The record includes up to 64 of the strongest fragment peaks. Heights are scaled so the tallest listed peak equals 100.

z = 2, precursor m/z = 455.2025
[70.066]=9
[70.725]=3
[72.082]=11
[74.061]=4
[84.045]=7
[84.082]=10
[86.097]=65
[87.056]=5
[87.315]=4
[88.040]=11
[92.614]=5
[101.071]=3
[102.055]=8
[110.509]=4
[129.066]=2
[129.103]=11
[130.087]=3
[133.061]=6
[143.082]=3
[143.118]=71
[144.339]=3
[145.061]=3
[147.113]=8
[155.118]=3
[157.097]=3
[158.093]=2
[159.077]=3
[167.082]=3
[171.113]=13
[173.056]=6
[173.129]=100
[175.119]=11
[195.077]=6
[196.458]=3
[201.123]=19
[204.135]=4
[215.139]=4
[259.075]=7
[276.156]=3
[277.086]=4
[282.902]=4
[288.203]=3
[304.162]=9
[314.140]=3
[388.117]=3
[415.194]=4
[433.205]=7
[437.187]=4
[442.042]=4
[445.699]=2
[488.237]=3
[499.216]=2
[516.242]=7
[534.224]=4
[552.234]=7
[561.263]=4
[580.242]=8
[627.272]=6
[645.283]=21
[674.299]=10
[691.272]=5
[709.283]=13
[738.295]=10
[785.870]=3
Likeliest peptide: SLEM[Oxidation]EER
Match confidence: very high
Share of listed intensity explained: 50%; Cleavages seen: 5 of 6; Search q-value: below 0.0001; Observed mass: 908.390 Da; Order not shown by the fragments: S1-L2
Fragment assignments:
175.12	y1
304.16	y2
433.21	y3
580.24	y4
709.28	y5
201.12	b2
158.09	y1-NH3
415.19	y3-H2O
516.24	y4-CH4SO
645.28	y5-CH4SO
691.27	y5-H2O
173.13	a2
259.08	internal EM[Oxidation]-H2O
277.09	internal EM[Oxidation]
84.05	immonium E-H2O
86.10	immonium L/I
102.06	immonium E

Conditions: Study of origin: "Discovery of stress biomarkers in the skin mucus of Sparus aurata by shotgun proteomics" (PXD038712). The analysed material came from Sparus aurata. Conditions of this sample: material: skin mucus; treatment: hypoxia. Digestion protease: trypsin. The data come from Q Exactive.